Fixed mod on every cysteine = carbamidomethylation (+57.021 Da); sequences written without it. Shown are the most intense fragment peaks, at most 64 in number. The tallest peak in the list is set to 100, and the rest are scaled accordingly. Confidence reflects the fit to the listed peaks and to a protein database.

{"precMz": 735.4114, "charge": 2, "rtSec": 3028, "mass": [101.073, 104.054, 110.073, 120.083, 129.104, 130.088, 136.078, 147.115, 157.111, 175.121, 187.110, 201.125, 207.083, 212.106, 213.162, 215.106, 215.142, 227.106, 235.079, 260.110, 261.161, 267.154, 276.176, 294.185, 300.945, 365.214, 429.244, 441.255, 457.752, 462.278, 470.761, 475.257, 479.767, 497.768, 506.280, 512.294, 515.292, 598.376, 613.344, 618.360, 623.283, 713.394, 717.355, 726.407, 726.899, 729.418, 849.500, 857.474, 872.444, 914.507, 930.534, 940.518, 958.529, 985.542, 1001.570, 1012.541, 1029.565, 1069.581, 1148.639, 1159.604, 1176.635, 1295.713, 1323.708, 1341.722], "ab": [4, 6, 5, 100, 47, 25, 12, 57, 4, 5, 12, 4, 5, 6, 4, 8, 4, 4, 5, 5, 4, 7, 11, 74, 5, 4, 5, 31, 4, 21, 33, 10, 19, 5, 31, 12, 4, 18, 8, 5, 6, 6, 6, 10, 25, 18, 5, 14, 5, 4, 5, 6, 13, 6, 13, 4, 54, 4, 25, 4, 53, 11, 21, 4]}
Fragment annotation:
- imm. Q, 101.073
- imm. M, 104.054
- imm. F, 120.083
- y1-H2O, 129.104
- y1-NH3, 130.088
- y1, 147.115
- int. TI, 215.142
- int. MQ, 260.110
- y2-H2O, 276.176
- y2, 294.185
- b6²⁺, 365.214
- b7²⁺, 429.244
- y3, 441.255
- b8-H2O²⁺, 470.761
- b8²⁺, 479.767
- b9-H2O²⁺, 506.280
- y4, 512.294
- b9²⁺, 515.292
- b5, 598.376
- y5, 613.344
- precursor-H2O²⁺, 726.407
- precursor-NH3²⁺, 726.899
- b6, 729.418
- b7, 857.474
- y7, 872.444
- a8, 930.534
- b8-H2O, 940.518
- b8, 958.529
- a9, 1001.570
- b9-NH3, 1012.541
- b9, 1029.565
- a10, 1148.639
- b10-NH3, 1159.604
- b10, 1176.635
- a11, 1295.713
- b11, 1323.708
Interpretation: RINTIMQTAFFK
Reliability: 0.99
Competing matches: -
Formula: C67H108N18O17S
Bond coverage: 7 of 11
Order taken from the database: R1-I5

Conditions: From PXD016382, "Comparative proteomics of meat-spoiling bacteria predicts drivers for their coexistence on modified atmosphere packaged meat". Conditions of this sample: material: bacterial cells; medium: meat simulation medium; time: exponential growth phase. Peptides were produced with trypsin as the protease. The instrument was Q Exactive HF-X, and the fragmentation method was HCD.